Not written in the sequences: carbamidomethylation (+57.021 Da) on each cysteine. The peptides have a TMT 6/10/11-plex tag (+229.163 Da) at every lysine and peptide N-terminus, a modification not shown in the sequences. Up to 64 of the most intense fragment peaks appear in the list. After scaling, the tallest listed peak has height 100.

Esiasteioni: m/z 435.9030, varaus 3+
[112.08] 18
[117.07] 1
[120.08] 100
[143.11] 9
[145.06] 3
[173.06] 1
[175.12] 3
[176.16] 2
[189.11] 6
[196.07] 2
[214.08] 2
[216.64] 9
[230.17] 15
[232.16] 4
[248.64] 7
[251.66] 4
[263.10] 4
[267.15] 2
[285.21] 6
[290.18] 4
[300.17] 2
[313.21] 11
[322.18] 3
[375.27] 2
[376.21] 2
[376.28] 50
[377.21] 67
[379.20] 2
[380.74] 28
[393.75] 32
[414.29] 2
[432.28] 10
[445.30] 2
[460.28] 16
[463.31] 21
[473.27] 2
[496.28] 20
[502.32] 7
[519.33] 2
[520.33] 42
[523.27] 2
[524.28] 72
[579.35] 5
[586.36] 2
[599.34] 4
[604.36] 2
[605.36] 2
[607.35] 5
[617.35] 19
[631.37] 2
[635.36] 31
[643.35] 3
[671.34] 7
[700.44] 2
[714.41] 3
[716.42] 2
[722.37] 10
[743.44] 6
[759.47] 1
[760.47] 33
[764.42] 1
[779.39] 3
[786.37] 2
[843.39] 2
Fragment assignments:
int. GS-CO: 117.07
imm. F: 120.08
int. GS: 145.06
int. DG: 173.06
cleaved tag: 230.17
y2 2+: 232.16
y3-H2O 2+: 251.66
int. FD: 263.10
y1: 376.28
b1: 377.21
y2-H2O: 445.30
b2-CH4SO: 460.28
y2: 463.31
a2: 496.28
y3-H2O: 502.32
y3: 520.33
b2: 524.28
b3-CH4SO: 607.35
y4-H2O: 617.35
y4: 635.36
a3: 643.35
b3: 671.34
b4-CH4SO: 722.37
y5-H2O: 764.42
b5-CH4SO: 779.39
b4: 786.37
b5: 843.39
Best hit: M[Oxidation]FFDGSK
Est. probability: 99%
Mods: oxidation on M1
Chemical formula: C54[13C]8H94N10[15N]2O16S
Theoretical neutral mass: 1304.6841 Da
Precursor neutral mass: 1304.687 Da
Order not fixed by the main ion series: none

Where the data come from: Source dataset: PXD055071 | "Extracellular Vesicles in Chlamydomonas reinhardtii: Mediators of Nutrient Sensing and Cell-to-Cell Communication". The sample analysed here came from Chlamydomonas reinhardtii. The peptides result from digestion with trypsin. The measurements used Orbitrap Fusion as the mass spectrometer and HCD for fragmentation.